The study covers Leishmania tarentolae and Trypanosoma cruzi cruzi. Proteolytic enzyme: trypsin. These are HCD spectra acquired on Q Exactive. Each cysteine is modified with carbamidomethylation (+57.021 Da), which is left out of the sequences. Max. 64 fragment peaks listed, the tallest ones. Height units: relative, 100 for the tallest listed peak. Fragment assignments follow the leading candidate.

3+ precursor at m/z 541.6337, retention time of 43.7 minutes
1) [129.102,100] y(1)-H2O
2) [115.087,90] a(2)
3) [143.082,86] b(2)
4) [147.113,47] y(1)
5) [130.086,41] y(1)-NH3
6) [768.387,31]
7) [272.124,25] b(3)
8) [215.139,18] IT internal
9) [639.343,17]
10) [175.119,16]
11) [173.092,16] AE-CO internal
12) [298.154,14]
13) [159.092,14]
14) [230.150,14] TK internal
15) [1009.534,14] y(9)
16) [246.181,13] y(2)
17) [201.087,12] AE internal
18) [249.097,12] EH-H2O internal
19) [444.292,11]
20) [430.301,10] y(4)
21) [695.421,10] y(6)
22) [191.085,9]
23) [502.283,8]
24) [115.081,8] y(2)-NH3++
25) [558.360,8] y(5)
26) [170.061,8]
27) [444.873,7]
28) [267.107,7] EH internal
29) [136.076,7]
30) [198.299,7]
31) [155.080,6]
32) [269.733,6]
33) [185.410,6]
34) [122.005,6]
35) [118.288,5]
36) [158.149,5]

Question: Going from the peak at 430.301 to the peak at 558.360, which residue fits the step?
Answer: A difference of 128.059 is observed; it matches glutamine (Q), residue mass 128.059.

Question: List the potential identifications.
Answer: AAEITKNAEHQALVK
ID confidence: almost certain
Not ruled out: none found

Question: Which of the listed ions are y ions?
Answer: y1, y2, y4, y5, y6 and y9.

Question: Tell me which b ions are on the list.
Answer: b2 and b3.

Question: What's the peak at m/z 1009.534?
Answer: At m/z 1009.534 the ion is y(9), which denotes the last 9 residues (NAEHQALVK), charge 1+.

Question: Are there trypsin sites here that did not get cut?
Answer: The peptide has 1, after K6.